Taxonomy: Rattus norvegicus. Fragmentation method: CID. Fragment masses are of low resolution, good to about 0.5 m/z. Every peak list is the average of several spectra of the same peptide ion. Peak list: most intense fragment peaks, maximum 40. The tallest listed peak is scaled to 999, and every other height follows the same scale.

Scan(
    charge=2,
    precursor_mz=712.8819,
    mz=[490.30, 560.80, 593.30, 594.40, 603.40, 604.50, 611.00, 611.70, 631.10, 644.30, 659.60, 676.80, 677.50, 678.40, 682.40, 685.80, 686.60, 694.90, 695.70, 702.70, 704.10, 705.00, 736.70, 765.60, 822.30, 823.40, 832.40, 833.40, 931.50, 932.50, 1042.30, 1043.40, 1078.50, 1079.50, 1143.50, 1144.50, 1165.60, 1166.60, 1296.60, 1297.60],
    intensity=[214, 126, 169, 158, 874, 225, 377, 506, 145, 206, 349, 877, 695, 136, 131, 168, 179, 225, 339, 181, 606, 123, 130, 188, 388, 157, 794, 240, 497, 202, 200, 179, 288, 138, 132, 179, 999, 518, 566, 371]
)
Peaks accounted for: 490.30 -> y_4 | 603.40 -> y_5 +L | 832.40 -> y_7 +ND | 931.50 -> y_8 +V | 1078.50 -> y_9 +F | 1165.60 -> y_10 +S | 1296.60 -> y_11 +M | 593.30 -> b_5 | 822.30 -> b_7 +ND | 704.10 -> parent-H2O²⁺ | 604.50 -> y_5 13C | 823.40 -> b_7 13C | 833.40 -> y_7 13C | 932.50 -> y_8 13C | 1079.50 -> y_9 13C | 1166.60 -> y_10 13C | 1297.60 -> y_11 13C
Best match: KMSFVNDLTITR
Reliability: almost certain
Alternatives: none close
Modifications: none; Elemental formula: C62H105N17O19S; Matched intensity: 55%; Bond coverage: 7 of 11; Source protein: Adipocyte plasma membrane-associated protein (Apmap, Q7TP48); Protein positions: 156-167; Species: Rattus norvegicus; Residues the ladder does not order: N6-D7, T9-R12